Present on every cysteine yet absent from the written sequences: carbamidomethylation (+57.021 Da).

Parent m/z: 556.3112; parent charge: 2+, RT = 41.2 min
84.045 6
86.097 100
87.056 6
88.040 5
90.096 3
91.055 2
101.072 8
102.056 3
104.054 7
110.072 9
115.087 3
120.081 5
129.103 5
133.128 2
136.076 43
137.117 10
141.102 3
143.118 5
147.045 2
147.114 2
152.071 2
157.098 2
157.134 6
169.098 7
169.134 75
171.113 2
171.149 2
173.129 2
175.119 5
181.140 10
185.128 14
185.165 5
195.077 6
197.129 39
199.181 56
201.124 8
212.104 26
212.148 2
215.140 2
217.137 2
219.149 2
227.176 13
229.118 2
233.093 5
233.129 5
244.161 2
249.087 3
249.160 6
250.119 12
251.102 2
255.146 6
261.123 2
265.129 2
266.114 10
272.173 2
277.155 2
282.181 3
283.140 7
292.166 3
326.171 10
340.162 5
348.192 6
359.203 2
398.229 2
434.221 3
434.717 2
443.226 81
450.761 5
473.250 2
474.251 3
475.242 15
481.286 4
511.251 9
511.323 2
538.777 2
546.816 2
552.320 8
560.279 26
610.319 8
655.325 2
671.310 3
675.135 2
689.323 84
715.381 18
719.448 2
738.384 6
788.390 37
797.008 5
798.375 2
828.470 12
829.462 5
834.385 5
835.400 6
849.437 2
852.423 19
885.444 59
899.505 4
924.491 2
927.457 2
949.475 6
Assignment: LIPVESNSPR, secure
Modifications: none | Molecular formula: C48H82N14O16 | Calculated monoisotopic mass: 1110.6033 Da | Bonds covered: 8 of 9 | Source protein: Zinc transporter SLC39A7 (SLC39A7, Q92504) | Protein positions: 155-164 | Precursor neutral mass: 1110.608 Da
Assignments: 84.05 -> imm E-18; 86.10 -> imm L/I; 87.06 -> imm N; 102.06 -> imm E; 169.13 -> internal PV-28; 175.12 -> y1; 197.13 -> internal PV; 199.18 -> a2; 201.12 -> internal VE-28; 227.18 -> b2; 229.12 -> internal VE; 255.15 -> y2-17; 272.17 -> y2; 326.17 -> internal PVE; 359.20 -> y3; 434.22 -> y8-18^2; 434.72 -> y8-17^2; 443.23 -> y8^2; 473.25 -> y4; 560.28 -> y5; 671.31 -> y6-18; 689.32 -> y6; 788.39 -> y7; 885.44 -> y8

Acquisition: Sample species: Homo sapiens. HEK cells SILAC-labelled and pulsed with azidohomoalanine; newly synthesized proteins enriched by click chemistry (BONCAT) or whole lysate used; tryptic peptides fractionated by HILIC; LC-MS/MS on Q Exactive. The sample: material: cultured cells; fraction: HILIC fraction 08. Frag. method: HCD.